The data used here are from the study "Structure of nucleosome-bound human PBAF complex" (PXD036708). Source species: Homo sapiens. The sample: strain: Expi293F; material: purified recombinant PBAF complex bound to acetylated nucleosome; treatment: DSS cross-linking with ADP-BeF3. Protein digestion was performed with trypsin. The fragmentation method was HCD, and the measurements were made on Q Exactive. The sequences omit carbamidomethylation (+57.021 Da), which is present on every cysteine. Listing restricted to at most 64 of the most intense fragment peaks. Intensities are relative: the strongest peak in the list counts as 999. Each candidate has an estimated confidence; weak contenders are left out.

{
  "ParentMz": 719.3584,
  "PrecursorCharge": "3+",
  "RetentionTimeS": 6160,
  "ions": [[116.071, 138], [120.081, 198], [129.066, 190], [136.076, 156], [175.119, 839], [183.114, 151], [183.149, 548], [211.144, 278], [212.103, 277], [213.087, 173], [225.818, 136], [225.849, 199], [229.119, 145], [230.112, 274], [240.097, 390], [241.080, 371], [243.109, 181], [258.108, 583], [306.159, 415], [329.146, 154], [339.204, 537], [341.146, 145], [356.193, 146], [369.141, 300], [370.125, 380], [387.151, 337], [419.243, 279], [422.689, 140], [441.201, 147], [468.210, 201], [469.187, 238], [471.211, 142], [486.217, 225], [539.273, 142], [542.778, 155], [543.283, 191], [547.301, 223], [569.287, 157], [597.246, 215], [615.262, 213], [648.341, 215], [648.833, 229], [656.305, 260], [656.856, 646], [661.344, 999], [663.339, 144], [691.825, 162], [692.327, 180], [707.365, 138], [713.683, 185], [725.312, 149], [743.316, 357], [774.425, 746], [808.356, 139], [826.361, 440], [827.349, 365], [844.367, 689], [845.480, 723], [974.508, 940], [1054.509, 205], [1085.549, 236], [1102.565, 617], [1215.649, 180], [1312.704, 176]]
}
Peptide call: QEEVEQTPLQEALNQLMR
Est. probability: 99%
Runners-up: n/a
Modified residues: none; Formula: C90H150N26O33S; Theoretical neutral mass: 2155.0579 Da; Mass error: -2.1 ppm; Bonds covered: 15 of 17; Neutral mass: 2155.053 Da; Residues whose order the peaks leave open: Q1-E2, E11-A12
Marked peaks:
175.119  y1
183.149  internal PL-28
211.144  internal PL
229.119  internal EV
230.112  a2
240.097  b2-18
241.080  b2-17
243.109  internal NQ
258.108  b2
306.159  y2
329.146  internal QEA
339.204  internal PLQ
356.193  internal LNQ
369.141  b3-18
370.125  b3-17
387.151  b3
419.243  y3
468.210  b4-18
486.217  b4
542.778  y9-18^2
543.283  y9-18^2 M+1
547.301  y4
597.246  b5-18
615.262  b5
648.341  y11-17^2
656.856  y11^2
661.344  y5
713.683  p-17^3
725.312  b6-18
743.316  b6
774.425  y6
826.361  b7-18
844.367  b7
974.508  y8
1054.509  b9
1085.549  y9-17
1102.565  y9
1215.649  y10
1312.704  y11